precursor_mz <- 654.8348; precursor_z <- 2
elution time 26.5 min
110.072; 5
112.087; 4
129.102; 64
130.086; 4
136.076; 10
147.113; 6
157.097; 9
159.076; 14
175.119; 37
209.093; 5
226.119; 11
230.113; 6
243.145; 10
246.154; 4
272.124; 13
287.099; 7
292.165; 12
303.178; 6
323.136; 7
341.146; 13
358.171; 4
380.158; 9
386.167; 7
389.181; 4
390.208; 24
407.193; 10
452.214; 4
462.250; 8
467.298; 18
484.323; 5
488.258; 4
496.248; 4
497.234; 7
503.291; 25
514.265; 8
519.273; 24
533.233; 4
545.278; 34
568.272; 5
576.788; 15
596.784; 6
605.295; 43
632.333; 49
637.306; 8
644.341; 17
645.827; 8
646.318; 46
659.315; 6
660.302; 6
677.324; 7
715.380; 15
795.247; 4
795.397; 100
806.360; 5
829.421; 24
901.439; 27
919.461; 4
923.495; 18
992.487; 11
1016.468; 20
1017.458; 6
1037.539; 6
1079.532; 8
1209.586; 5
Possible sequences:
  VGDNKYEISQR - good
Elemental formula: C55H89N17O20
Precursor error: +6.2 ppm
Intensity explained: 70%
Precursor neutral mass: 1307.655 Da
Residues the ladder does not order: none
Peak labels:
y1 175.119
y2 303.178
y3 390.208
y4 503.291
y5 632.333
y6 795.397
y7 923.495
y7++ 462.250
y8 1037.539
y8++ 519.273
y9++ 576.788
y10 1209.586
y10++ 605.295
b2 157.097
b3 272.124
b4 386.167
b5 514.265
b6 677.324
b7 806.360
b8 919.461
y9-NH3++ 568.272
y10-NH3++ 596.784
b5-H2O 496.248
b5-NH3 497.234
b6-H2O 659.315
b6-NH3 660.302
b8-H2O 901.439
a2 129.102
a4 358.171
prec-H2O++ 645.827
prec-NH3++ 646.318
NK internal 243.145
GDN internal 287.099
KY internal 292.165
R-NH3 immonium 112.087
Y immonium 136.076

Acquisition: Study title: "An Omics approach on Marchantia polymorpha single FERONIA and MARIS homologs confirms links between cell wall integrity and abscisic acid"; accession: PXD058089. In terms of species, the sample is from Marchantia polymorpha. Recorded for this sample: run type: fraction series; material: thallus with rhizoids; pooled conditions: Tak-1, Tak-2, Mpfer-1, Mpmri-1; extract: strong cation exchange fractionation; fraction: SCX fraction 7. Proteins were digested with trypsin. Mass spectrometer Q Exactive Plus, fragmentation HCD.